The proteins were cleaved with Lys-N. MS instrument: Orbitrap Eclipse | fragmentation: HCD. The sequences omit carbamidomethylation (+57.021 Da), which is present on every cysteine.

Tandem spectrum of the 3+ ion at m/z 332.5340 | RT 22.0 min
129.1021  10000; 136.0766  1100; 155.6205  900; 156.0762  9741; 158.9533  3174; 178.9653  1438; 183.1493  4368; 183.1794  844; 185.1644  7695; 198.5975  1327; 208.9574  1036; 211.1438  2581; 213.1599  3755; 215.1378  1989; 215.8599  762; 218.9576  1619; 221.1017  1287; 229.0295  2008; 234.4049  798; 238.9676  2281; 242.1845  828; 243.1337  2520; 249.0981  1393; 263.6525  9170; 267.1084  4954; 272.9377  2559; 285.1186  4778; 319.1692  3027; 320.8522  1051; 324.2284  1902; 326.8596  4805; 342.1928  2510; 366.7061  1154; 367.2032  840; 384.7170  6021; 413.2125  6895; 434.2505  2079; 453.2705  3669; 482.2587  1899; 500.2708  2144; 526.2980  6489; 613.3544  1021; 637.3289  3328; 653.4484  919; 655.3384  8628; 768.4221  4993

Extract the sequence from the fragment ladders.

The precursor m/z of 332.5340 at charge 3+ translates to a neutral mass of 994.580 Da.

The y ladder begins at 19.018 (water plus a proton) and is read from the C-terminus:
y1 156.0762: +137.0584 = H
y2 285.1186: +129.0424 = E
y3 413.2125: +128.0939 = K
y4 526.2980: +113.0855 = L/I
y5 655.3384: +129.0404 = E
y6 768.4221: +113.0837 = L/I
The whole peptide (MH+) lies 227.17 above the last y ion, matching a gap that could be K + V

That gives [227.17 Da]LELKEH; these steps do not settle the rest. Mass does not tell L from I, so L stands for either.

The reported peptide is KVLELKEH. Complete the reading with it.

KV weighs 227.163, for the gap of 227.17.
Its calculated mass is 994.581 Da, and the precursor gives 994.580.

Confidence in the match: very high, 99%
Assignments:
| m/z | ion |
|---|---|
| 156.0762 | y1 |
| 185.1644 | int(VL-28) |
| 198.5975 | y3-17^2 |
| 211.1438 | b2-17 |
| 213.1599 | int(VL) |
| 215.1378 | int(LE-28) |
| 242.1845 | int(LK) |
| 243.1337 | int(LE) |
| 263.6525 | y4^2 |
| 267.1084 | y2-18 |
| 285.1186 | y2 |
| 319.1692 | y5-18^2 |
| 324.2284 | b3-17 |
| 326.8596 | parent-17^3 |
| 384.7170 | y6^2 |
| 413.2125 | y3 |
| 434.2505 | y7^2 |
| 453.2705 | b4-17 |
| 500.2708 | int(ELKE) |
| 526.2980 | y4 |
| 637.3289 | y5-18 |
| 655.3384 | y5 |
| 768.4221 | y6 |